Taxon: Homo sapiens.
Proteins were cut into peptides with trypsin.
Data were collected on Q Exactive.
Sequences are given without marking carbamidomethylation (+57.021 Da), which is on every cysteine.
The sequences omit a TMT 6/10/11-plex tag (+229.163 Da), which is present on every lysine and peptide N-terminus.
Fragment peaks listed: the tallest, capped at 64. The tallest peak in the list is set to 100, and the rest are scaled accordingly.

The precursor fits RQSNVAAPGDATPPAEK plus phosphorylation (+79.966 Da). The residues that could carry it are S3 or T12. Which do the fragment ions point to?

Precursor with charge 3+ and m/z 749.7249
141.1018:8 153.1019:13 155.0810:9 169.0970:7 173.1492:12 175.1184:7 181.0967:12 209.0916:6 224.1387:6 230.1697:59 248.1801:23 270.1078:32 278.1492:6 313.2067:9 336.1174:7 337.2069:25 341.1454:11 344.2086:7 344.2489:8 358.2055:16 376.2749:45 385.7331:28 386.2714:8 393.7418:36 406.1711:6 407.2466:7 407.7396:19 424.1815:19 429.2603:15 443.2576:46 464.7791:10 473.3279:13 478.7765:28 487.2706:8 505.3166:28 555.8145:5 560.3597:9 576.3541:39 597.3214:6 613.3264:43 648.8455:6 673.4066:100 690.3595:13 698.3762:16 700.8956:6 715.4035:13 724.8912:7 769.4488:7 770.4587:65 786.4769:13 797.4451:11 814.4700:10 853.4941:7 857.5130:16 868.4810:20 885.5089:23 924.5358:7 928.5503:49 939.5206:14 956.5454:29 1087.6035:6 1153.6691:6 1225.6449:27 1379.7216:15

T12 accounts for b6++ at 443.2576, b10++ at 613.3264 and b7 at 956.5454, which S3 cannot do. Site assignment: T12 (RQSNVAAPGDAT(ph)PPAEK).

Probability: 99%
Peak annotations:
141.10: AP-CO internal
155.08: PG internal
169.10: AP internal
230.17: whole tag
270.11: PGD internal
337.21: y4++
341.15: APGD internal
358.21: b4++
376.27: y1
385.73: y5++
386.27: b1
407.74: b5++
443.26: b6++
478.78: b7++
505.32: y2
555.81: b9++
576.35: y3
597.32: y10-H3PO4++
613.33: b10++
648.85: b11++
673.41: y4
690.36: b12-H3PO4++
698.38: b4-NH3
715.40: b4
770.46: y5
786.48: a5
797.45: b5-NH3
814.47: b5
853.49: y6-H3PO4
857.51: a6
868.48: b6-NH3
885.51: b6
924.54: y7-H3PO4
928.55: a7
939.52: b7-NH3
956.55: b7
1225.64: b10
1379.72: b12-H3PO4